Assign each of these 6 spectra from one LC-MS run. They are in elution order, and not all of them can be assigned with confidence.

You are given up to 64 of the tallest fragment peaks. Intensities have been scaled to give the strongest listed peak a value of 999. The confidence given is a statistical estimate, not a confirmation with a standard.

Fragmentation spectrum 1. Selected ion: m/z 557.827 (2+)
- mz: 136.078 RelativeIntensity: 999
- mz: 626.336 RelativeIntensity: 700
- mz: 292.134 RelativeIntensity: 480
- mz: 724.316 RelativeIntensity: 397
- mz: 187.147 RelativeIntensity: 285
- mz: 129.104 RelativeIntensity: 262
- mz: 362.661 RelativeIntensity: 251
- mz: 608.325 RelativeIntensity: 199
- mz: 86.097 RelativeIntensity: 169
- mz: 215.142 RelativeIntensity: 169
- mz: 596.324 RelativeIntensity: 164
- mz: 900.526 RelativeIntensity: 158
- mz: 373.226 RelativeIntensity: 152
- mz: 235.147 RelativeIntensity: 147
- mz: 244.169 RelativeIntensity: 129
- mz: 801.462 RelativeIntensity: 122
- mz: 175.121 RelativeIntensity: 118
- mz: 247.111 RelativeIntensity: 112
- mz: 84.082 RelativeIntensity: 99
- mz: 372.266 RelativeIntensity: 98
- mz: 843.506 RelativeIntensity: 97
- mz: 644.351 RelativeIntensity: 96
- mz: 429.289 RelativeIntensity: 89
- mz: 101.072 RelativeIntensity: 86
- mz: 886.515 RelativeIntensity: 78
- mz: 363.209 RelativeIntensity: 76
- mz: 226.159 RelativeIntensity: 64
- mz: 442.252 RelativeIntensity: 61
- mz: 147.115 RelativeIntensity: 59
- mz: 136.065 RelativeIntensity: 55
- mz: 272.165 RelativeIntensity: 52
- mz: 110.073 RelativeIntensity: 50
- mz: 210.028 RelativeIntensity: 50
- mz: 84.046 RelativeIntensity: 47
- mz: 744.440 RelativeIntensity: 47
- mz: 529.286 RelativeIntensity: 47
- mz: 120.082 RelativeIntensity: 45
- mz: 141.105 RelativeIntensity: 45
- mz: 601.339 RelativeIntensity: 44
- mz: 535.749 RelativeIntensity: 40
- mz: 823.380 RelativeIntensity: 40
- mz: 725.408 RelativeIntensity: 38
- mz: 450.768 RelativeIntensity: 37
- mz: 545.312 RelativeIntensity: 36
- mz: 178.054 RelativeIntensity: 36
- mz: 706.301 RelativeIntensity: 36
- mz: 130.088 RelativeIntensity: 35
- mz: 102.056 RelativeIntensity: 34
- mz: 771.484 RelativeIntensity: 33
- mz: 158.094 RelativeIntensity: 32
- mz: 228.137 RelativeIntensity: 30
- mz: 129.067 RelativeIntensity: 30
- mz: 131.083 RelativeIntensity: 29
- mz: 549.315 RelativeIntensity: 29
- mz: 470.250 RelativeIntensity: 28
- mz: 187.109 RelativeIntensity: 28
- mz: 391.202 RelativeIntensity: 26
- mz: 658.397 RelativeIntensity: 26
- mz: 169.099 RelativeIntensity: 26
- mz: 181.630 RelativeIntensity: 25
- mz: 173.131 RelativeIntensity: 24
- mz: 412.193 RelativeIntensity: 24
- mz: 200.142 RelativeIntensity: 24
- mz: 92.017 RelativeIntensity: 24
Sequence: TIVSIGD[Carbamidomethyl]PKK (tentative) / TIVSIGDPK[Carbamidomethyl]K (doubtful) / TIVSIGD[Carbamidomethyl]KPK (doubtful)
Fragment annotation (best match):
84.082: immonium K-NH3
86.097: immonium L/I
129.104: y1-H2O
130.088: y1-NH3
147.115: y1
187.147: a2
215.142: b2
372.266: y3
442.252: y8-NH3^2+
450.768: y8^2+
601.339: y5
801.462: y7
900.526: y8

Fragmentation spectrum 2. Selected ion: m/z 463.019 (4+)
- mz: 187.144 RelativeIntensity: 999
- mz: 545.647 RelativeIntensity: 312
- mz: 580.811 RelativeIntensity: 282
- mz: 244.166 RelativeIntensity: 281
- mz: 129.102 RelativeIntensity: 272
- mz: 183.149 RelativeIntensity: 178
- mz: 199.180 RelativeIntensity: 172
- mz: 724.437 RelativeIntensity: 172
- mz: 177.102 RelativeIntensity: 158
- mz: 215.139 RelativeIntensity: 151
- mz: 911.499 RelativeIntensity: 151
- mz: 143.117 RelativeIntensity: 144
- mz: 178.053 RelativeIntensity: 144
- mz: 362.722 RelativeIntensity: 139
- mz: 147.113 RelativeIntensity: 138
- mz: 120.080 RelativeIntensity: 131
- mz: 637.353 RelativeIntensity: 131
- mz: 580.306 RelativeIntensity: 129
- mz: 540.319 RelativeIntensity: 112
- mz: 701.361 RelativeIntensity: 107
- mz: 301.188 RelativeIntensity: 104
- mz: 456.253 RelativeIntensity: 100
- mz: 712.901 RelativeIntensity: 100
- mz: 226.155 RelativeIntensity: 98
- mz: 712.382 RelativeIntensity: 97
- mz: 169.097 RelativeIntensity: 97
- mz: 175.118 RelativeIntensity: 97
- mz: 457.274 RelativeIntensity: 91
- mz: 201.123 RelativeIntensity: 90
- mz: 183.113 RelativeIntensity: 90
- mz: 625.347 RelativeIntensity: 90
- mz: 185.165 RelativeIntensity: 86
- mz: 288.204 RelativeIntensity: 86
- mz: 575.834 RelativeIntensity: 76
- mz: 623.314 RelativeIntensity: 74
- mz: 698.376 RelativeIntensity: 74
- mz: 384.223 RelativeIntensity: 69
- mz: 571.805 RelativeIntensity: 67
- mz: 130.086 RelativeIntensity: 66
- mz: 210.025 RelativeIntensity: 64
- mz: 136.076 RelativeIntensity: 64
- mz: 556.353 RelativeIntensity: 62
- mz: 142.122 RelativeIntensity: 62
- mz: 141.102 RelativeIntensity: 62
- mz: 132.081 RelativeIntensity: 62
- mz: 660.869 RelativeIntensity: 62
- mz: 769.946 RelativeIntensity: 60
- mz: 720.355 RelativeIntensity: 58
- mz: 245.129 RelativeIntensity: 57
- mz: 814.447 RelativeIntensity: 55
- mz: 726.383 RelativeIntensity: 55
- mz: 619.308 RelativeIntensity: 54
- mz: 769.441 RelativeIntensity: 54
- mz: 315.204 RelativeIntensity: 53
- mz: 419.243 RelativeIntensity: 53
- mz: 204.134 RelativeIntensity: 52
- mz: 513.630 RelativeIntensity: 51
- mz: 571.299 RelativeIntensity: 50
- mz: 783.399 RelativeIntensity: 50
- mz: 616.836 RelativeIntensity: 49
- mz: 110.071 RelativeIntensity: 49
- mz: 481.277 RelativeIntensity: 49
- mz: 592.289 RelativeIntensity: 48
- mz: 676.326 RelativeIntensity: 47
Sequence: TIPITRE[Carbamidomethyl]EKPAVAAAPK (doubtful) / TIPITREE[Carbamidomethyl]KPAVAAAPK (doubtful) / TIPITREEK[Carbamidomethyl]PAVAAAPK (doubtful)
Fragment annotation (best match):
129.102: y1-H2O
130.086: y1-NH3
147.113: y1
187.144: a2
215.139: b2
226.155: y2-H2O
244.166: y2
315.204: y3
362.722: y8^2+
457.274: y5
481.277: PAVAAA internal
545.647: y15^3+
556.353: y6
712.901: y13^2+
724.437: y8
769.441: y14^2+
769.946: y14^2+ M+1
783.399: PITRE[Carbamidomethyl]E internal

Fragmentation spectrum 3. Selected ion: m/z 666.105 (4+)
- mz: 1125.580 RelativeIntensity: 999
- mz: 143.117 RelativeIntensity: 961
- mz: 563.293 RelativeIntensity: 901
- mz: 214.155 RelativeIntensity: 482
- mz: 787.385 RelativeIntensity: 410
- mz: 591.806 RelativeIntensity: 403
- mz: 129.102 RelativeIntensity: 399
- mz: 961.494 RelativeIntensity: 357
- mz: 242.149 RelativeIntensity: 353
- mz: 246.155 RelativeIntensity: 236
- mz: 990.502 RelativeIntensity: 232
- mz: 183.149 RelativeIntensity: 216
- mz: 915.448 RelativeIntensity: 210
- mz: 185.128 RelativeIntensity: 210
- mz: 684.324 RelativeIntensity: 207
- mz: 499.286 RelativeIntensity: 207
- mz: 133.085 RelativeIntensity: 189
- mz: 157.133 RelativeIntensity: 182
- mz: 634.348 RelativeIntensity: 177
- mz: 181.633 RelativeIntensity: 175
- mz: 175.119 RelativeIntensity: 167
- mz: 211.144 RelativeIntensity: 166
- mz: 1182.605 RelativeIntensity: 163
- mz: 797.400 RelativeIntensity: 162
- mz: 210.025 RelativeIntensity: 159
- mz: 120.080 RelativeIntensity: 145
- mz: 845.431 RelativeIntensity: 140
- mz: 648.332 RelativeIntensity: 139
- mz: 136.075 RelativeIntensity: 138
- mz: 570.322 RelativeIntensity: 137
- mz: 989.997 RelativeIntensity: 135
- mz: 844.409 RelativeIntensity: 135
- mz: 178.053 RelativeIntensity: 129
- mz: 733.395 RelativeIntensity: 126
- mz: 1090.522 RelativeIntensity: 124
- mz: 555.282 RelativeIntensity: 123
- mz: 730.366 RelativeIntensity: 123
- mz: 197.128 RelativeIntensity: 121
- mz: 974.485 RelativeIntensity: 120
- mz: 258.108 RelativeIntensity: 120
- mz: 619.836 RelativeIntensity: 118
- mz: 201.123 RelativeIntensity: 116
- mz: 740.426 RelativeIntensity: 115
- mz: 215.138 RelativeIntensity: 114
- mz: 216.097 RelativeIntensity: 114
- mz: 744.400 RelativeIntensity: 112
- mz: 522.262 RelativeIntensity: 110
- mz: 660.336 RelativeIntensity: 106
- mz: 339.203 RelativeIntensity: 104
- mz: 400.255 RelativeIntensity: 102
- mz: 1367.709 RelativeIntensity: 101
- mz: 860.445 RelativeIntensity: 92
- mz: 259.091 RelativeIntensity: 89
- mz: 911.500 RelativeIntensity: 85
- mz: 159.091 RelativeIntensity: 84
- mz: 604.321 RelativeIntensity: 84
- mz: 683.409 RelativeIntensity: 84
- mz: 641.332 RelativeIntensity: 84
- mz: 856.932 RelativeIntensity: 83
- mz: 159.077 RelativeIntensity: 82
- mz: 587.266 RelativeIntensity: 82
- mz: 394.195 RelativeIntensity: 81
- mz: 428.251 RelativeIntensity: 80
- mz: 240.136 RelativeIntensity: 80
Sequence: IAAGEKIPLSQE[Carbamidomethyl]EIPLQGHAFEAR (doubtful) / [Carbamidomethyl]-IAAGEKIPLSQEEIPLQGHAFEAR (doubtful) / IAAGE[Carbamidomethyl]KIPLSQEEIPLQGHAFEAR (doubtful)
Fragment annotation (best match):
120.080: immonium F
157.133: a2
175.119: y1
185.128: b2
246.155: y2
258.108: AGE internal
339.203: PLQ internal
394.195: y7^2+
428.251: GEKI internal
522.262: y4
563.293: y10^2+
570.322: b6
604.321: PLQGHA internal
619.836: y11^2+
660.336: y17^3+
683.409: b7
730.366: y6
787.385: y7
915.448: y8
989.997: y17^2+
990.502: y17^2+ M+1
1125.580: y10
1367.709: y12

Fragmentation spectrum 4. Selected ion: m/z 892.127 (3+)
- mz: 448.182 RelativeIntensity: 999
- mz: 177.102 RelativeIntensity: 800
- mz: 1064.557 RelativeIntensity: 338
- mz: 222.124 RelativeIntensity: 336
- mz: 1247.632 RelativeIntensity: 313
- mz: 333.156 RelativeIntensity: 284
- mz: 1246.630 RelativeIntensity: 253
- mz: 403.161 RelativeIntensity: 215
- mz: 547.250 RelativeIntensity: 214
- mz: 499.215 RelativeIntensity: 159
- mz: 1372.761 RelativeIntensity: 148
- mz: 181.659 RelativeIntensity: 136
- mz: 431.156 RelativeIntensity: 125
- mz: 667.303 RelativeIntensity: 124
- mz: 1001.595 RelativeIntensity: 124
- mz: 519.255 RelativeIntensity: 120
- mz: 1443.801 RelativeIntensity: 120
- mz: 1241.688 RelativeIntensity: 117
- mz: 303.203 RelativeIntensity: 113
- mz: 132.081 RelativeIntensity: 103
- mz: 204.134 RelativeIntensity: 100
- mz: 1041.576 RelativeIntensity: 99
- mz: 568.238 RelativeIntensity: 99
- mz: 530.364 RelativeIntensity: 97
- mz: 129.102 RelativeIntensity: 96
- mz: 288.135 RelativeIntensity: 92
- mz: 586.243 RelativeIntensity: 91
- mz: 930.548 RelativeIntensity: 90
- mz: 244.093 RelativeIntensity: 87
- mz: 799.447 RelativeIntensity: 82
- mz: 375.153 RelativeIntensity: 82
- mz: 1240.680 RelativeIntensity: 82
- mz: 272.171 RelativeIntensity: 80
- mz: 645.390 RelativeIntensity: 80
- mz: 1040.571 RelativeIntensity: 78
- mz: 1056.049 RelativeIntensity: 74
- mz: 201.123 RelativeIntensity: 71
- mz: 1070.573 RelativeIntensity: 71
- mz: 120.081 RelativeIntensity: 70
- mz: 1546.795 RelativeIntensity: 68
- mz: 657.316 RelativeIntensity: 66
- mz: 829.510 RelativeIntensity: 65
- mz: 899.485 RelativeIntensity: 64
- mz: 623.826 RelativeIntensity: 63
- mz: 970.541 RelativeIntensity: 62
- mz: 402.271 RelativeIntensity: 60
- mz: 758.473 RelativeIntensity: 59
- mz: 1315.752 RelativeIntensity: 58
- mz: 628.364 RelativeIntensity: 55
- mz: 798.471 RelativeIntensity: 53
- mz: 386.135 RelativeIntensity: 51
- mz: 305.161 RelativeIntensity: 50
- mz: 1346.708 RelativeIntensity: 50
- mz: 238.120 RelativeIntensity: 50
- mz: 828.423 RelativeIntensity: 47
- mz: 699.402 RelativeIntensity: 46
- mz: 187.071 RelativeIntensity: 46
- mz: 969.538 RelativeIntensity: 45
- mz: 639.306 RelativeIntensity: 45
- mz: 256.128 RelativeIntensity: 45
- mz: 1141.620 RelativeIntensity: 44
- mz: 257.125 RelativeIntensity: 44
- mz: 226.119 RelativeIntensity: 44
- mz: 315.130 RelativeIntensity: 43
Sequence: [Carbamidomethyl]-FQDVPSAGGESVAGGGTVATALDKVVGK (leaning)
Fragment annotation:
120.081: immonium F
129.102: y1-H2O
177.102: a1
187.071: GE internal
201.123: TV internal
204.134: y2
238.120: PSA-H2O internal
244.093: QD internal
256.128: PSA internal
303.203: y3
305.161: a2
315.130: AGGE internal
333.156: b2
402.271: y4
431.156: b3-NH3
448.182: b3
499.215: PSAGGE internal
519.255: a4
530.364: y5
547.250: b4
628.364: y6-NH3
645.390: y6
758.473: y7
829.510: y8
899.485: y20-H2O^2+
930.548: y9
1001.595: y10
1056.049: y24-NH3^2+
1064.557: y24^2+
1241.688: y13-NH3
1315.752: y14
1372.761: y15
1443.801: y16

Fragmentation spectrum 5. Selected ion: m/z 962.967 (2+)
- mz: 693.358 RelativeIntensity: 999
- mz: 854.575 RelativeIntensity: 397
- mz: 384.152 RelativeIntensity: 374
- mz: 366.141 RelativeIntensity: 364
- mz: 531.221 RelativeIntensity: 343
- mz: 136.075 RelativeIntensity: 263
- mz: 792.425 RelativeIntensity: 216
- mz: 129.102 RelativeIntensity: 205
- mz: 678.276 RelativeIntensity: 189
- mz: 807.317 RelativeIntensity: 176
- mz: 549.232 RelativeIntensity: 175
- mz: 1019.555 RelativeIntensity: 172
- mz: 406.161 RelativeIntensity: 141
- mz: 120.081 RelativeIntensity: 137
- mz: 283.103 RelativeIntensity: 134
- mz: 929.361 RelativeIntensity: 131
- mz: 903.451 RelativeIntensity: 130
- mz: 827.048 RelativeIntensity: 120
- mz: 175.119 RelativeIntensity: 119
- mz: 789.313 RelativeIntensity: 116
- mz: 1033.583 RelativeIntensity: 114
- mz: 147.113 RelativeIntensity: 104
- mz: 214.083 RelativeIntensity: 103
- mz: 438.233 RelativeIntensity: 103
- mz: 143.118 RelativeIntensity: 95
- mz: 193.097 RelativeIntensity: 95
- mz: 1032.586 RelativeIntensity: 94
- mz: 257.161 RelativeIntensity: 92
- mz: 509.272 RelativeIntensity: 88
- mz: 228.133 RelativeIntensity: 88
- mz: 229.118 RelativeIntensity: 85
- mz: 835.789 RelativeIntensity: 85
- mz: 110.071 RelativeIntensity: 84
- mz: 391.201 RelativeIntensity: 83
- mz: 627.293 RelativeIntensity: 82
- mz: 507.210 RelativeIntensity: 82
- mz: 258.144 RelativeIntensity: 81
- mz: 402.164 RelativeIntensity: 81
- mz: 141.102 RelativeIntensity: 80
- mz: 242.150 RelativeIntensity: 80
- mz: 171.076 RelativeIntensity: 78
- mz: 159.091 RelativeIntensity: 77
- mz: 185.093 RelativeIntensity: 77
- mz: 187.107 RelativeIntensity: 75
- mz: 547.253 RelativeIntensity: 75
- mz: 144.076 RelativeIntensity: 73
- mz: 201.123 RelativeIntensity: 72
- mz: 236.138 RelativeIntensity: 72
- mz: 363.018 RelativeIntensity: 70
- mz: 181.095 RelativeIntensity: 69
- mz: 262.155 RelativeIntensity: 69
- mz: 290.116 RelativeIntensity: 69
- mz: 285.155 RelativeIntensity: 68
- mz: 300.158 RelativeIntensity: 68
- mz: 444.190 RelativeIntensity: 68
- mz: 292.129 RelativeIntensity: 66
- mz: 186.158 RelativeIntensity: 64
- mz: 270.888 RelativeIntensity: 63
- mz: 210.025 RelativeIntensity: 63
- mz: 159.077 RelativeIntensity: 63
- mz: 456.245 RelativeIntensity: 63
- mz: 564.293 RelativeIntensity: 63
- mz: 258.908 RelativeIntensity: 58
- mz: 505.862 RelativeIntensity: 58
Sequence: [Formyl]-NASTFEEVVQVPSAYQK (fairly confident)
Chemical formula: C85H129N21O30
Residues whose order the peaks leave open: N1-A2, S3-T4, V9-Q10, P12-S13, Y15-Q16
Fragment annotation:
120.081: immonium F
129.102: y1-H2O
136.075: immonium Y
147.113: y1
159.077: AS internal
185.093: PS internal
201.123: EV-CO internal
214.083: b2
228.133: VQ internal
229.118: EV internal
257.161: y2-H2O
258.144: y2-NH3
283.103: b3-H2O
292.129: YQ internal
384.152: b4-H2O
402.164: b4
406.161: FEE internal
438.233: y3
456.245: EVVQ internal
507.210: TFEE internal
509.272: y4
531.221: b5-H2O
547.253: PSAYQ internal
549.232: b5
678.276: b6
693.358: y6
789.313: b7-H2O
792.425: y7
807.317: b7
903.451: y8-NH3
1019.555: y9

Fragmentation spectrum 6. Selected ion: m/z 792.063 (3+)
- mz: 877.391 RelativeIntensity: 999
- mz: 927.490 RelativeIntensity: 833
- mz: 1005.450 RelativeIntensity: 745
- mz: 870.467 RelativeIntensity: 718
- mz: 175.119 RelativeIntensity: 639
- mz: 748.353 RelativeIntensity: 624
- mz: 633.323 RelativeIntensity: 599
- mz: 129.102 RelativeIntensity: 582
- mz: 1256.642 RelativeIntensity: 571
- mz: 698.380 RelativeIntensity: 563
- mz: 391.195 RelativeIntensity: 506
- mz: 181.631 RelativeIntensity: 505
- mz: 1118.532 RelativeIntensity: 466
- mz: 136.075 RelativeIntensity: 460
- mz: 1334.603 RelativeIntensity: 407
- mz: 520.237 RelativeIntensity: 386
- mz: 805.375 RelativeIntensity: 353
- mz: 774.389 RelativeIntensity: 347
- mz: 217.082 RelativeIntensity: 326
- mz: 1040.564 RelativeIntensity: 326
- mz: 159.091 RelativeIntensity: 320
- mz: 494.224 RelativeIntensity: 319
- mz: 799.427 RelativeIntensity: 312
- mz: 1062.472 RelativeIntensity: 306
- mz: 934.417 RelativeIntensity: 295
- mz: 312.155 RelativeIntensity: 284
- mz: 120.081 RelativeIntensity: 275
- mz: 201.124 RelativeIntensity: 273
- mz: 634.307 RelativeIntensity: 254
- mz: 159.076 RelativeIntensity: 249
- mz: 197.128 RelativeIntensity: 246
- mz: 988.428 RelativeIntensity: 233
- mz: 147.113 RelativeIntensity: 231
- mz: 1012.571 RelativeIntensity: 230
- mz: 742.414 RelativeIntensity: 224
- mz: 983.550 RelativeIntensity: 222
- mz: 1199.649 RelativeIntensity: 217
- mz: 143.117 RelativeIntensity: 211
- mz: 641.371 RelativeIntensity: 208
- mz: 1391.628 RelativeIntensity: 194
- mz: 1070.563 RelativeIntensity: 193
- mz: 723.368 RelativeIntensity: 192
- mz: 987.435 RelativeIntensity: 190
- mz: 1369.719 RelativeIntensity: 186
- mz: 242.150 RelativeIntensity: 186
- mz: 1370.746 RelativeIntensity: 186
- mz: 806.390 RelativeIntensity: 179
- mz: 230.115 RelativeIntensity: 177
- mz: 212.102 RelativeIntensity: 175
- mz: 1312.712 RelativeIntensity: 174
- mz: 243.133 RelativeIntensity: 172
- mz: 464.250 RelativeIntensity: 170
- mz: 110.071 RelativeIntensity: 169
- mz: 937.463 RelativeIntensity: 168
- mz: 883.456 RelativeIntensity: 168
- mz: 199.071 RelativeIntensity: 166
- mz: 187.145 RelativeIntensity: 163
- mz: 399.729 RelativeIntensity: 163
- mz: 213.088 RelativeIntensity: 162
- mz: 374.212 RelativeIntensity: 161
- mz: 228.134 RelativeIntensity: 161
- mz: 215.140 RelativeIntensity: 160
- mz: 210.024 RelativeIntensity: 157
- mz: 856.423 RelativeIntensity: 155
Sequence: IRELE[Carbamidomethyl]TQISELQEDLESER (doubtful) / IRE[Carbamidomethyl]LETQISELQEDLESER (doubtful) / [Carbamidomethyl]-IRELETQISELQEDLESER (doubtful)
Fragment annotation (best match):
175.119: y1
199.071: SE-H2O internal
201.124: IS internal
212.102: TQ-H2O internal
215.140: EL-CO internal
217.082: SE internal
230.115: TQ internal
242.150: QI internal
243.133: EL internal
391.195: y3
464.250: b7^2+
494.224: y8-H2O^2+
520.237: y4
633.323: y5
698.380: b5
748.353: y6
799.427: b6
877.391: y7
927.490: b7
987.435: y8-H2O
988.428: y8-NH3
1005.450: y8
1040.564: b8
1118.532: y9
1256.642: b10
1334.603: y11
1369.719: b11

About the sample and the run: Species of origin: Mus musculus. Recorded for this sample: material: keratinocytes; genotype: Cre-inducible TurboID-MAP3K1 transgenic. The digest was prepared with trypsin. Run on Orbitrap Eclipse, fragmented with HCD.